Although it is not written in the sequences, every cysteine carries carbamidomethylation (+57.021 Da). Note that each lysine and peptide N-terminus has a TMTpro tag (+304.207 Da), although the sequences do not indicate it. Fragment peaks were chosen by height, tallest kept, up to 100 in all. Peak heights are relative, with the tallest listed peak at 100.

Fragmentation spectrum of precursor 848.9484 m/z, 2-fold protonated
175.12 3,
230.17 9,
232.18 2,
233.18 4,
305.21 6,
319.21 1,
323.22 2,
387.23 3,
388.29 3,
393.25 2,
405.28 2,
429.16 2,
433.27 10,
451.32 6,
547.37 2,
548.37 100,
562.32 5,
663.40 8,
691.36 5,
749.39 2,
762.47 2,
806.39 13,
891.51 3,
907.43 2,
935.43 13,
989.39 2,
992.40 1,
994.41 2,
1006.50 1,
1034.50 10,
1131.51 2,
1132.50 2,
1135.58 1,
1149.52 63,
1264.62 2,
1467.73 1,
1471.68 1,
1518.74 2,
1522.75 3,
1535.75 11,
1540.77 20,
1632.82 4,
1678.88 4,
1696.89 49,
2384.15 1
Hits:
1. QEEDEVDPK, probability 0.99
Intensity explained: 78%
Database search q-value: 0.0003
Explained peaks:
  305.21 intact tag
  405.28 a1
  433.27 b1
  451.32 y1
  548.37 y2
  562.32 b2
  663.40 y3
  691.36 b3
  762.47 y4
  806.39 b4
  891.51 y5
  907.43 a5
  935.43 b5
  1006.50 a6
  1034.50 b6
  1131.51 b7-H2O
  1132.50 b7-NH3
  1135.58 y7
  1149.52 b7
  1264.62 y8
  1696.89 precursor

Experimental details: The biological source of the sample is Python bivittatus. The digesting enzyme was trypsin. For these measurements the instrument was Q Exactive HF-X. Peaks come from MaxQuant's processed lists, in which most multiply charged fragments are given as 1+.